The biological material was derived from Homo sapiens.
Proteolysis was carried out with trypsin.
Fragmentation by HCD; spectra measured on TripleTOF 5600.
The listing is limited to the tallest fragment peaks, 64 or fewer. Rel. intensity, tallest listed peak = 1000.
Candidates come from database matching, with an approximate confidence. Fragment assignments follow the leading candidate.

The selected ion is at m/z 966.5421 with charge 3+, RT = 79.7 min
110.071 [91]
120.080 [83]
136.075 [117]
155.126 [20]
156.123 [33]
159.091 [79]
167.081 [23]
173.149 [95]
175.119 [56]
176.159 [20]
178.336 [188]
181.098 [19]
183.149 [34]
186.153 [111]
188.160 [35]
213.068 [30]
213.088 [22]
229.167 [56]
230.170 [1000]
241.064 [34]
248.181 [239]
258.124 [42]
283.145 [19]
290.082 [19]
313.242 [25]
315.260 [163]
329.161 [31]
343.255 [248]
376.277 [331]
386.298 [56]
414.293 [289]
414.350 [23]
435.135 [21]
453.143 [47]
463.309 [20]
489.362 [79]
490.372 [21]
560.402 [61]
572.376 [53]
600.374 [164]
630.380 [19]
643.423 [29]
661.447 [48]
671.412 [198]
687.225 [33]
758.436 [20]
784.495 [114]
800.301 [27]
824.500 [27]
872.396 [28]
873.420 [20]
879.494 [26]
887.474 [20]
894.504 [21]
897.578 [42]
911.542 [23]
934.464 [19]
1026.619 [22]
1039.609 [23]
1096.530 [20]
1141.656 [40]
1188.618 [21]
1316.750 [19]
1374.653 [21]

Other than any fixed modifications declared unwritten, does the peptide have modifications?
Yes, the peptide carries a TMT 6/10/11-plex tag on the N-terminus, a TMT 6/10/11-plex tag on K9, carbamidomethylation on C10 and a TMT 6/10/11-plex tag on K19.

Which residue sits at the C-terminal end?
K, that is, lysine.

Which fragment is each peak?
376.277 -> y1+ +K(+229.16); 489.362 -> y2+ +I; 560.402 -> y3+ +A; 661.447 -> y4+ +T; 911.542 -> y6+ +SY; 1039.609 -> y7+ +Q; 343.255 -> b1+ +(+229.16)-L; 414.293 -> b2+ +A; 600.374 -> b3+ +W; 671.412 -> b4+ +A; 784.495 -> b5+ +L; 897.578 -> b6+ +I; 1026.619 -> b7+ +E; 1141.656 -> b8+ +D; 894.504 -> b11++ +K(+229.16)C(+57.02)E; 315.260 -> a1+; 386.298 -> a2+; 572.376 -> a3+; 258.124 -> int(AW); 290.082 -> int(C(+57.02)E); 329.161 -> int(AWA); 136.075 -> immonium Y; 159.091 -> immonium W; 230.170 -> cleaved tag

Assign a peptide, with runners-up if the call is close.
(+229.16)-LAWALIEDK(+229.16)C(+57.02)EAQSYTAIK(+229.16)
Reliability: 0.99

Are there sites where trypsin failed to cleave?
Missed sites: 1, after K9.

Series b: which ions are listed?
b1, b2, b3, b4, b5, b6, b7, b8 and b11.